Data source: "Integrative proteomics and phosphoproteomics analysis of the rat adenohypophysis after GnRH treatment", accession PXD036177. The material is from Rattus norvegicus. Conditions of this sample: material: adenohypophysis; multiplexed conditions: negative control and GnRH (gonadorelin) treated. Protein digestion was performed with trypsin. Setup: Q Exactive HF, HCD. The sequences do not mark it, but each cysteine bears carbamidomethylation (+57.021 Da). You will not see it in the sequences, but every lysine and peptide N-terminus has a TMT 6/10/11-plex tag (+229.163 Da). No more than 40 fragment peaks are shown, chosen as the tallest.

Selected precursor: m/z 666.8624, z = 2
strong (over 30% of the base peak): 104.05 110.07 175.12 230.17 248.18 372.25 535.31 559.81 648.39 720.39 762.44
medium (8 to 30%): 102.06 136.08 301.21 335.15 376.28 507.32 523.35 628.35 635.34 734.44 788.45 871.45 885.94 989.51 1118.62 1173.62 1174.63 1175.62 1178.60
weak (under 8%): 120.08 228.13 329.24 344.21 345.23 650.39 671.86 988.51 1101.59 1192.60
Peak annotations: 175.12 y1 +R, 345.23 y3 +LG, 989.51 y8, 344.21 b1 +N, 988.51 b6, 1101.59 b7 +L, 102.06 E immonium, 230.17 whole tag
Hits:
- NIECIELGR, probability 0.90
Mods: only the fixed ones
Calculated monoisotopic mass: 1331.7070 Da
Precursor mass error: +2.4 ppm
Backbone bonds with an ion: 4 of 8
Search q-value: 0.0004
From protein: Histone acetyltransferase KAT5 (Kat5, Q99MK2)
Residues: 231-239
Taxon: Rattus norvegicus
Precursor neutral mass: 1331.710 Da
Residues whose order the peaks leave open: I2-E6